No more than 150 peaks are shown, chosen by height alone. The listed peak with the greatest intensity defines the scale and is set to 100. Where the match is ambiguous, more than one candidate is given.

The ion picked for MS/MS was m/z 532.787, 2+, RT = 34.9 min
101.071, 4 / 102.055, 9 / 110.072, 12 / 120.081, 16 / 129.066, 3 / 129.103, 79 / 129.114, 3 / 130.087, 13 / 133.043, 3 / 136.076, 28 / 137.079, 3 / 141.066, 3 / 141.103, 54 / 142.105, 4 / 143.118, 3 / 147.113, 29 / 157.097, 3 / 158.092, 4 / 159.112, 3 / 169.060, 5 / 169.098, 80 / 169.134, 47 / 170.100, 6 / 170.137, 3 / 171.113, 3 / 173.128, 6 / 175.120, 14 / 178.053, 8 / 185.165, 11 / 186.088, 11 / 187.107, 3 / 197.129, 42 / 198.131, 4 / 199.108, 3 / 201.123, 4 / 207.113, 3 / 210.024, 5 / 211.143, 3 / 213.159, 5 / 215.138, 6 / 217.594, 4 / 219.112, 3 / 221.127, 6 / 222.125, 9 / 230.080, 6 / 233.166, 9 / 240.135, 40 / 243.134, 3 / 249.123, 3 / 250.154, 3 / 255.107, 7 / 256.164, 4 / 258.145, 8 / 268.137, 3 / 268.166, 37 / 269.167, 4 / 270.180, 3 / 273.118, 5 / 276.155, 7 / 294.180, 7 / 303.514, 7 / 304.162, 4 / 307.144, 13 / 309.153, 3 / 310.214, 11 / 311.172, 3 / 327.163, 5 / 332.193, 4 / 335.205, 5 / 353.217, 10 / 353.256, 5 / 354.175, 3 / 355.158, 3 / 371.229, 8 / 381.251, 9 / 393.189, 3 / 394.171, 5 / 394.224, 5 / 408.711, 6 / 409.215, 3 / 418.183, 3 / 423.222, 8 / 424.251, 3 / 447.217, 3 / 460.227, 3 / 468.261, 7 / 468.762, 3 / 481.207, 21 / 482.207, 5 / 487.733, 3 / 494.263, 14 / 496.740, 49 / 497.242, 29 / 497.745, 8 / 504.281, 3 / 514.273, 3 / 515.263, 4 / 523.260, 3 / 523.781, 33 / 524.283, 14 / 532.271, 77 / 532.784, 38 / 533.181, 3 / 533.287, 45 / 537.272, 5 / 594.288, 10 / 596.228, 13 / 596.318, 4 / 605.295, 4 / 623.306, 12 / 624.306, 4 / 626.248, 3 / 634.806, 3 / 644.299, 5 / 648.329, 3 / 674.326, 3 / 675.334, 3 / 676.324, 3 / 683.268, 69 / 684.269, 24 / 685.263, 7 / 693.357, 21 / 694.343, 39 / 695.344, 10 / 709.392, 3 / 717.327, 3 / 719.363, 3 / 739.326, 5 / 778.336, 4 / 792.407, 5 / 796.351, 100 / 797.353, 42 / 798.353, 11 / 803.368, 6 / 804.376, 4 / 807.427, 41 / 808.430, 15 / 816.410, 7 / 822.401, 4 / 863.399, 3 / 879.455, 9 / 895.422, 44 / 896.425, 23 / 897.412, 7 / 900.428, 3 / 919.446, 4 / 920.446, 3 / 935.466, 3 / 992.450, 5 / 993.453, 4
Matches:
- EKLAQ[+0.9840]AFEK | confident
PTMs: deamidation on Q5 | Monoisotopic mass: 1063.5550 Da | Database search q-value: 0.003 | Protein match: Flotillin family protein (KB449_15910, A0ABT6TI35) | Observed mass: 1063.559 Da
Fragment annotation: a1+ at 102.055 | imm(F) at 120.081 | y1-H2O+ at 129.103 | y1-NH3+ at 130.087 | y1+ at 147.113 | b2-H2O+ at 240.135 | b2+ at 258.145 | y2+ at 276.155 | b3-H2O+ at 353.217 | b3+ at 371.229 | y3+ at 423.222 | b4-H2O+ at 424.251 | y8++ at 468.261 | y8++ iso1 at 468.762 | y4+ at 494.263 | parent-H2O++ at 523.781 | parent-H2O++ iso1 at 524.283 | parent++ at 532.784 | parent++ iso1 at 533.287 | y5-H2O+ at 605.295 | y5+ at 623.306 | y5+ iso1 at 624.306 | y6-H2O+ at 676.324 | y6+ at 694.343 | y6+ iso1 at 695.344 | y7+ at 807.427 | y7+ iso1 at 808.430

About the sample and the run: Organism of origin: Cohnella sp. The sample: strain: 56 VKM B-36720; genome: JAZDQE000000000; material: culture supernatant (secretome); extract: in-gel tryptic digest. Enzyme: trypsin. Instrument used: Q Exactive HF. Fragmentation used: HCD.